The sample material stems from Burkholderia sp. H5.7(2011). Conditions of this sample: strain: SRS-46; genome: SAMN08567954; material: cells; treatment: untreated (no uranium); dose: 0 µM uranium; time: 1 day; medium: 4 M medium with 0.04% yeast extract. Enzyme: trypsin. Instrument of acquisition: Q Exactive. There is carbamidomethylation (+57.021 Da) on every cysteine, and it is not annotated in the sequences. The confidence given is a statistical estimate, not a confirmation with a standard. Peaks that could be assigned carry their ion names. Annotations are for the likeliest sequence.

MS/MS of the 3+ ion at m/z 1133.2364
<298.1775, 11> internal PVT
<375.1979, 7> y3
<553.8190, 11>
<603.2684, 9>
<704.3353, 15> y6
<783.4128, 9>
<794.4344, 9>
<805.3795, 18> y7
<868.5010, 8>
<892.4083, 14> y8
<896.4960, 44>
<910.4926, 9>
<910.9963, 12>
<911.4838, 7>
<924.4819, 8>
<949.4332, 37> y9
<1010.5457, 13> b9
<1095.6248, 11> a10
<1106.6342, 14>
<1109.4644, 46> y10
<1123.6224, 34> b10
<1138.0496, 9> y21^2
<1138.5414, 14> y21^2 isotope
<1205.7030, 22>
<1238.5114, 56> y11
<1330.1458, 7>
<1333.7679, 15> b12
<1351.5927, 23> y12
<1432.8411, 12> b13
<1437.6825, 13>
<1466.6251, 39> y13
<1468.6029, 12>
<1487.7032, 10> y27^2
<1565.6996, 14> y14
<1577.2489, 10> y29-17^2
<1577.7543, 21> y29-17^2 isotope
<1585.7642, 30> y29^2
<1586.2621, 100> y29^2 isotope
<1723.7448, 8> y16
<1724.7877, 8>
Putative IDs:
  NIPVTSQNRIPLVQNGTVDIECGSTTNNAER, very high
Mods: only the fixed ones | Chemical formula: C139H233N45O52S | Bond coverage: 17 of 30 | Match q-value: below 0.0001 | Stretches of unproven order: N1-I2, P3-V4, T5-R9, P11-L12, Q14-N15, G16-T17, T26-N28, A29-R31